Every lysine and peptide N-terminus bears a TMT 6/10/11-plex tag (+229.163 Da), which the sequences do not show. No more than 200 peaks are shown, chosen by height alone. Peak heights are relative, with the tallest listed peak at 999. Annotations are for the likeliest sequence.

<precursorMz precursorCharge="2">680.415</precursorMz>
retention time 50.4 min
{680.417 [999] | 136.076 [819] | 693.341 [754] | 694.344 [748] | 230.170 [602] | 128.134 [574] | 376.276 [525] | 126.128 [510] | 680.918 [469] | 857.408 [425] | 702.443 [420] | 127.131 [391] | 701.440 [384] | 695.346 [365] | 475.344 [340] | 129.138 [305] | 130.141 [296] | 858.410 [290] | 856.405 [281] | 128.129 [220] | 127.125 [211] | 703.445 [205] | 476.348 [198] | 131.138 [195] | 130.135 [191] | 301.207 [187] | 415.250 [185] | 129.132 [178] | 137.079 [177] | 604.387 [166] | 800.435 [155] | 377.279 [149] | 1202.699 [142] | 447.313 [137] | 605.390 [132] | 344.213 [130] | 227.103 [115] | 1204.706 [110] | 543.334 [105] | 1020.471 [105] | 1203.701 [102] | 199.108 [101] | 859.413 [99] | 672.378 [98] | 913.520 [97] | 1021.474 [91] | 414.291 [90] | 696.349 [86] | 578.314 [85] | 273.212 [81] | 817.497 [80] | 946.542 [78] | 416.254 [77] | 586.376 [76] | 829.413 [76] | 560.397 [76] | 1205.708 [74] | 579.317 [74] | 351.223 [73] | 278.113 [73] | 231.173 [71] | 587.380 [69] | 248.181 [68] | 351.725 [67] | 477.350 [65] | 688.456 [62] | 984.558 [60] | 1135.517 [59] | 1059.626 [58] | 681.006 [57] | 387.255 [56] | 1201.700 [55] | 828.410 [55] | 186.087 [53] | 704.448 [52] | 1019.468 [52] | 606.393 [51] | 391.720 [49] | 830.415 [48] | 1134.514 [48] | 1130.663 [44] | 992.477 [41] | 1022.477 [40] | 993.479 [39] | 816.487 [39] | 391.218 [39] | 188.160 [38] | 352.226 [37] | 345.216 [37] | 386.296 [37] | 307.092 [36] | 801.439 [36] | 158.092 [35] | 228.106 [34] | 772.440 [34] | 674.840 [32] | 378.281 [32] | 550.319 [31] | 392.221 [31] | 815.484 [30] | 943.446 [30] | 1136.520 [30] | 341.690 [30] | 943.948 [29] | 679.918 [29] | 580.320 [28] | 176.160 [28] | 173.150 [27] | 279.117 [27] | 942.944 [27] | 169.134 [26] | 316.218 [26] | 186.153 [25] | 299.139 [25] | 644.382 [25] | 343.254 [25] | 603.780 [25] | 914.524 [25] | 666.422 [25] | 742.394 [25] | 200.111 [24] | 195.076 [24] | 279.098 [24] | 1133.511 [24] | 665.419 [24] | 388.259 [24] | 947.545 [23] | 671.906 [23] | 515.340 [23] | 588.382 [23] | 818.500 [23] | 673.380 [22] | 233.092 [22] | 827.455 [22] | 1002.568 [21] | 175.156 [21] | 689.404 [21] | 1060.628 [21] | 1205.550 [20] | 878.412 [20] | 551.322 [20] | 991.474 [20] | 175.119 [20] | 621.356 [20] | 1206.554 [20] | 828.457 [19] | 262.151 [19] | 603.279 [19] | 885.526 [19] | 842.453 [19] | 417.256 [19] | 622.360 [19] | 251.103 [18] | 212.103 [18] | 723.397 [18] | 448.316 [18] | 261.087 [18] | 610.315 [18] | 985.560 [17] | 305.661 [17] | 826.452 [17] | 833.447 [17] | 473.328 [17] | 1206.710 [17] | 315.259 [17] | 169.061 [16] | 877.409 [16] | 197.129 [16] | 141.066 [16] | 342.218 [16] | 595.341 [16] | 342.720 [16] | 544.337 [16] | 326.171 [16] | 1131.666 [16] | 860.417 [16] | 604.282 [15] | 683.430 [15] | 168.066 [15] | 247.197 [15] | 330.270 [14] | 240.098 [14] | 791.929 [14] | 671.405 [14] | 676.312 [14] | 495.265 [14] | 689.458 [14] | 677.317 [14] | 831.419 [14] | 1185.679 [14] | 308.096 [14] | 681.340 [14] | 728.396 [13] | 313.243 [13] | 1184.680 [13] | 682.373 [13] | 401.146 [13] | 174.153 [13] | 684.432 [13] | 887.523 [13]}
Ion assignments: 376.276: y1 | 447.313: y2 | 560.397: y3 | 688.456: y4 | 817.497: y5 | 946.542: y6 | 1059.626: y7 | 301.207: b1 | 414.291: b2 | 543.334: b3 | 672.378: b4 | 800.435: b5 | 913.520: b6 | 984.558: b7 | 273.212: a1 | 386.296: a2 | 515.340: a3 | 644.382: a4 | 772.440: a5 | 885.526: a6 | 671.405: prec-H2O++ | 671.906: prec-NH3++ | 680.417: prec++ | 230.170: intact tag | 126.128: reporter ion | 127.125: reporter ion | 127.131: reporter ion | 128.129: reporter ion | 128.134: reporter ion | 129.132: reporter ion | 129.138: reporter ion | 130.135: reporter ion | 130.141: reporter ion | 131.138: reporter ion | 231.173: intact tag isotope | 377.279: y1 isotope | 378.281: y1 2nd isotope | 448.316: y2 isotope | 544.337: b3 isotope | 673.380: b4 isotope | 680.918: prec++ isotope | 689.458: y4 isotope | 801.439: b5 isotope | 818.500: y5 isotope | 914.524: b6 isotope | 947.545: y6 isotope | 985.560: b7 isotope | 1060.628: y7 isotope
First choice: AIEEQLAK - high, 99%
Mods: only the fixed ones; Calculated monoisotopic mass: 1358.8175 Da; Explained intensity: 42%; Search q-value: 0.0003; Order taken from the database: none

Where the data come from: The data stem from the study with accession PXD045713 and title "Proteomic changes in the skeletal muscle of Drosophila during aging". Sampled organism(s): Drosophila melanogaster. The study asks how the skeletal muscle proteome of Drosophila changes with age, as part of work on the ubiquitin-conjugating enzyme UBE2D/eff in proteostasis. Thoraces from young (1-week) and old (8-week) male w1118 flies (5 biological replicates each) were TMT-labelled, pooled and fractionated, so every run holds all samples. Experimental condition: run type: fraction series; strain: w1118; material: thorax (skeletal muscle), male; mixed conditions: age 1 week and 8 weeks; fraction: 12. The peptides result from digestion with trypsin. Note that the data were acquired on Orbitrap Fusion with HCD fragmentation.